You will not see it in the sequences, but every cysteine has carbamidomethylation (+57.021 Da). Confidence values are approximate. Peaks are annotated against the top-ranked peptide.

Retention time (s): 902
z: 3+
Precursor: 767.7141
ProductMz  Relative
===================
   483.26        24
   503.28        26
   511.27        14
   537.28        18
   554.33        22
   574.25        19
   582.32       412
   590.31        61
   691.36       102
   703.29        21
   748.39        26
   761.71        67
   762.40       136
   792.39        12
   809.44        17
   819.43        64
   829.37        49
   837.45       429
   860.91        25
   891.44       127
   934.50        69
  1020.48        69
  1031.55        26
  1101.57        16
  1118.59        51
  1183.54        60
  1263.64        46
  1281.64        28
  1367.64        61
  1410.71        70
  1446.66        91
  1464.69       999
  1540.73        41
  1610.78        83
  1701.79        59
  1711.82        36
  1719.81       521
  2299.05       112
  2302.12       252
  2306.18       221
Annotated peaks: 503.28 y5, 590.31 y6 +S, 691.36 y7 +T, 762.40 y8 +A, 891.44 y9 +E, 1020.48 y10 +E, 1183.54 y11 +Y, 1367.64 y13 +PS, 1464.69 y14 +P, 1719.81 y17 +PSA, 483.26 b5, 582.32 b6 +V, 837.45 b9 +PSA, 934.50 b10 +P, 1031.55 b11 +P, 1118.59 b12 +S, 1281.64 b13 +Y, 1610.78 b16 +EEA, 1711.82 b17 +T, 1446.66 y14-H2O, 1701.79 y17-H2O, 748.39 b8-H2O, 819.43 b9-H2O, 1101.57 b12-NH3, 1263.64 b13-H2O, 554.33 a6, 761.71 precursor-H2O³⁺, 574.25 internal PPSYE, 703.29 internal PPSYEE
Peptide candidates: {"KDAPAVPSAPPSYEEATSGEGLK": "99%"}
Molecular formula: C100H157N25O37
Mass error: +1.4 ppm
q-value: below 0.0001
Protein: Protein lifeguard 2 (Faim2, Q8K097)
Order not shown by the fragments: K1-A5, P7-A9, G19-K23

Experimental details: Organism: Mus musculus. Peptides were produced with trypsin as the protease. Acquisition instrument: timsTOF Pro.